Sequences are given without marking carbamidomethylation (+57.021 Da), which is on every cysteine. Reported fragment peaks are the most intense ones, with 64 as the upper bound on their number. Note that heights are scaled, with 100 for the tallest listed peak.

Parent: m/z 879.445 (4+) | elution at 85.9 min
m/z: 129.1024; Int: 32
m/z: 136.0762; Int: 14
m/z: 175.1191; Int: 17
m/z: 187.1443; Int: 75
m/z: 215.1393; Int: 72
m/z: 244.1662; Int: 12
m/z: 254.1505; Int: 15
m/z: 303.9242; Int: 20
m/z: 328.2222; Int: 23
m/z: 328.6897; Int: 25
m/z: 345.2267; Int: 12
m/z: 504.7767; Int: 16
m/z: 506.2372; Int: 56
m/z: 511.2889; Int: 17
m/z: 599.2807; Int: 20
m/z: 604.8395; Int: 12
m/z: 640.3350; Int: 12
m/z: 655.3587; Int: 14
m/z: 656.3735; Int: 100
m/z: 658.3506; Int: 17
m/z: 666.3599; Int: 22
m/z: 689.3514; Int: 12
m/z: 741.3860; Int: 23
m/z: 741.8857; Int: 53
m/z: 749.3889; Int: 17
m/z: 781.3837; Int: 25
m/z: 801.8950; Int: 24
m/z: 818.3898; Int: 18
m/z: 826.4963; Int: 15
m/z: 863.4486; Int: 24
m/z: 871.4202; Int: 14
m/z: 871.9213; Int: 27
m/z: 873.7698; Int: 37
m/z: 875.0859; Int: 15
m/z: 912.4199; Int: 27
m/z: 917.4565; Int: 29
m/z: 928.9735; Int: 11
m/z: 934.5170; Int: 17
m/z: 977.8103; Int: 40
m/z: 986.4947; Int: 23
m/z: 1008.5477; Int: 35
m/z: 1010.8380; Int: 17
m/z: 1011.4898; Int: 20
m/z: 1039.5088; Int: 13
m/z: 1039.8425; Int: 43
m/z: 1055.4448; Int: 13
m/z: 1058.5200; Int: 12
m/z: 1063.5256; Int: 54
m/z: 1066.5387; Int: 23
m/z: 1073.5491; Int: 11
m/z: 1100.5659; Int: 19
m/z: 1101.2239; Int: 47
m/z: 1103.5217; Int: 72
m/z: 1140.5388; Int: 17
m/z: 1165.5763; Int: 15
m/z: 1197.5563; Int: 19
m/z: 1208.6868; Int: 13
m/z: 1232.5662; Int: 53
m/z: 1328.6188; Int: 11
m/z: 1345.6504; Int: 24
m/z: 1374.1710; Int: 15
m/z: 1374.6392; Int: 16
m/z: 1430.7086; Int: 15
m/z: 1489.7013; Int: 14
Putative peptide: TLLASVGASCHSNHEDRPSPVLLSCGIPVDVAR
Conf.: 90%
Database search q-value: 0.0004; Source protein: Selenocysteine lyase (Scly, Q9JLI6); Neutral mass: 3513.751 Da; Order not shown by the fragments: T1-L2, S5-L23, C25-I27, P28-D30, V31-A32
Peak identities:
| m/z | ion |
|---|---|
| 175.1191 | y1+ |
| 187.1443 | a2+ |
| 215.1393 | b2+ |
| 328.2222 | b3+ |
| 328.6897 | y6++ |
| 345.2267 | y3+ |
| 656.3735 | y6+ |
| 986.4947 | y9+ |
| 1039.5088 | y29+++ |
| 1039.8425 | y29+++ iso1 |
| 1073.5491 | y10+ |
| 1100.5659 | y20-NH3++ |

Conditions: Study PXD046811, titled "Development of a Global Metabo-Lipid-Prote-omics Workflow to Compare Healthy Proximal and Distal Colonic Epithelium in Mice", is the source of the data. Organism: Mus musculus. The sample: genotype: wild type; health: healthy. Peptides were generated by digestion with trypsin. Instrument: Q Exactive HF-X (fragmentation by HCD).